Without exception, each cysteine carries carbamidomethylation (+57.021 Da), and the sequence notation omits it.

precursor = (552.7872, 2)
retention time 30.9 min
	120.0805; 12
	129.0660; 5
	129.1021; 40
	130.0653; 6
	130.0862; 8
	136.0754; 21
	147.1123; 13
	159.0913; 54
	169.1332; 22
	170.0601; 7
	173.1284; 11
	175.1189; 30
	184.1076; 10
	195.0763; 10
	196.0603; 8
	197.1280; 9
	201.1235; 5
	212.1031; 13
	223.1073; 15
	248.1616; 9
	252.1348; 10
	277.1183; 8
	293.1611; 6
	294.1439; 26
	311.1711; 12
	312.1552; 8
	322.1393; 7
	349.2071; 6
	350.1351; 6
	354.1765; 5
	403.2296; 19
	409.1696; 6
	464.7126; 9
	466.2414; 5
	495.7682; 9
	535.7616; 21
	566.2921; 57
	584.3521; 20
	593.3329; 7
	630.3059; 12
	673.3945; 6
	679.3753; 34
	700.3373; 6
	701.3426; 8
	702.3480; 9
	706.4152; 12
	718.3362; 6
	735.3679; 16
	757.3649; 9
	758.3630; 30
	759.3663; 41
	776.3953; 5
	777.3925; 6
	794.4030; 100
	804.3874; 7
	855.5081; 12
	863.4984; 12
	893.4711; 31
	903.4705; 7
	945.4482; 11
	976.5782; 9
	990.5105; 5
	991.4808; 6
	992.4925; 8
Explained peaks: 175.1189 y1+, 403.2296 y3+, 566.2921 y4+, 679.3753 y5+, 794.4030 y6+, 893.4711 y7+, 495.7682 y8++, 212.1031 b2+, 311.1711 b3+, 702.3480 b6+, 776.3953 y6-H2O+, 195.0763 b2-NH3+, 293.1611 b3-H2O+, 294.1439 b3-NH3+, 409.1696 b4-NH3+, 184.1076 a2+, 169.1332 int PV-CO, 197.1280 int PV, 312.1552 int PVD, 136.0754 immonium Y
Potential peptides: {"NPVDIYVER": 0.99}
Modified residues: none | Theoretical neutral mass: 1103.5611 Da | Error: -1.2 ppm | Cleavages seen: 7 of 8 | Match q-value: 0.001 | Residues the ladder does not order: V7-E8

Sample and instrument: Proteins were cut into peptides with trypsin. MS2 spectra: HCD, acquired on Q Exactive HF.